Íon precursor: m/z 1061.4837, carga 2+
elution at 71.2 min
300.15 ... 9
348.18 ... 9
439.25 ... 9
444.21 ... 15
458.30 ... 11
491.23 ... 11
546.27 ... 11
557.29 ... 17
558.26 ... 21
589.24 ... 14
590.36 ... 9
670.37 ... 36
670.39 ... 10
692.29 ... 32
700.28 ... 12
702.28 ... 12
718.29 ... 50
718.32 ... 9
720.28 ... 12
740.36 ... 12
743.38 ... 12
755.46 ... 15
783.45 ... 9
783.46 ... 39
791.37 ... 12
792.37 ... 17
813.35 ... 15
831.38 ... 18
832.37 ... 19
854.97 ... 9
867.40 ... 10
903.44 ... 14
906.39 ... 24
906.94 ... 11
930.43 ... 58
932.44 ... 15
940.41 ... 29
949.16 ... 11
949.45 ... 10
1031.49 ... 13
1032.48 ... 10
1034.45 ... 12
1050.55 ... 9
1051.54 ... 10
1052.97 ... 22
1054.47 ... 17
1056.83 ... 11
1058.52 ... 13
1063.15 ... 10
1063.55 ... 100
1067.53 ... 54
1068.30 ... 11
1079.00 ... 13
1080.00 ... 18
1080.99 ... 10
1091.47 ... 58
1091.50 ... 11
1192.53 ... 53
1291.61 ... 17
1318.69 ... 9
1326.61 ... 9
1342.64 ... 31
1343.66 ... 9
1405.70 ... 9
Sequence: EIWEC[Carbamidomethyl]LVTGQDVC[Carbamidomethyl]ELDR, 99%
Formula: C89H140N24O32S2; Theoretical neutral mass: 2120.9507 Da; Mass error: +1.0 ppm; Source protein: Ubiquitin carboxyl-terminal hydrolase 24 (USP24, Q9UPU5); Observed mass: 2120.953 Da; Order not shown by the fragments: E1-I2, W3-E4, C13-R17
Annotation:
692.29 y5+
791.37 y6+
906.39 y7+
1034.45 y8+
1091.47 y9+
1192.53 y10+
1291.61 y11+
940.41 y15++
558.26 b4+
718.29 b5+
831.38 b6+
930.43 b7+
1031.49 b8+
700.28 b5-H2O+
813.35 b6-H2O+
1052.97 precursor-NH3++
589.24 IWEC[Carbamidomethyl] internal

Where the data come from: Source species: Homo sapiens. Peptides were produced with trypsin as the protease. These spectra were measured on autoflex.